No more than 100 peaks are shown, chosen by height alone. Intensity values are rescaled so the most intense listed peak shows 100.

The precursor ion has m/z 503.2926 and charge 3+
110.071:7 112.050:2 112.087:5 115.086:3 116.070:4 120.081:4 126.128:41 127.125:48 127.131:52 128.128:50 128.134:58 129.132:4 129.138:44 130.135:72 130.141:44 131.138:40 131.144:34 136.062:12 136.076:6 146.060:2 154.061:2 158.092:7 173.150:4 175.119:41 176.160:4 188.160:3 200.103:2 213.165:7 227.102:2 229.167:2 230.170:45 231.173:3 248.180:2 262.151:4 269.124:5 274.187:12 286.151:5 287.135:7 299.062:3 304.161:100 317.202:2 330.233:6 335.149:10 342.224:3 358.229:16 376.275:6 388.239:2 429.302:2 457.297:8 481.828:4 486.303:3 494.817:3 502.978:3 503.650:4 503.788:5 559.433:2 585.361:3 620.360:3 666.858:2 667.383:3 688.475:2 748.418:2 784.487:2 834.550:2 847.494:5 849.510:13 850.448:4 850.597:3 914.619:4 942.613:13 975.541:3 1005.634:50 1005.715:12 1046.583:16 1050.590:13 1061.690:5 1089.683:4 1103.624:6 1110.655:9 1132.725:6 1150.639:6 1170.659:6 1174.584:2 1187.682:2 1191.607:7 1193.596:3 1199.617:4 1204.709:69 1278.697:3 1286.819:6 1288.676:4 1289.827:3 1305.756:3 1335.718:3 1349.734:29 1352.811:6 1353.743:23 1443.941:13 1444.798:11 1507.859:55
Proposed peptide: [+229.1629]-QVQK[+229.1629]FDER
Match confidence: 99%
Molecular formula: C61[13C]8H112N16[15N]2O19; Calculated monoisotopic mass: 1506.8560 Da; Mass error: -0.0 ppm; Bonds covered: 7 of 7; Source protein: Carbonic anhydrase 12 (CA12, O43570); Observed mass: 1506.856 Da; Stretches of unproven order: none
Interpreted peaks: 175.119: y1 +R; 304.161: y2 +E; 1150.639: y7; 358.229: b1 +[+229.1629]-Q; 457.297: b2 +V; 585.361: b3 +Q; 942.613: b4 +K[+229.1629]; 1089.683: b5 +F; 1204.709: b6 +D; 667.383: b7^2+ +E; 158.092: y1-NH3; 286.151: y2-H2O; 287.135: y2-NH3; 1187.682: b6-NH3; 330.233: a1; 429.302: a2; 914.619: a4; 1061.690: a5; 1507.859: p; 620.360: internal K[+229.1629]FD; 748.418: internal QK[+229.1629]FD; 112.087: imm R-NH3; 120.081: imm F; 230.170: intact tag; 126.128: tag reporter; 127.125: tag reporter; 127.131: tag reporter; 128.128: tag reporter; 128.134: tag reporter; 129.132: tag reporter; 129.138: tag reporter; 130.135: tag reporter; 130.141: tag reporter; 131.138: tag reporter; 131.144: tag reporter; 231.173: intact tag iso1

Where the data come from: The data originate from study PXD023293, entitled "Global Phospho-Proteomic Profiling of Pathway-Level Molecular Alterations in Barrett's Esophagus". Sample: Homo sapiens. Cleaved with trypsin. Which instrument? Q Exactive HF-X. Fragment m/z values are singly charged equivalents where a charge could be assigned, and as recorded otherwise.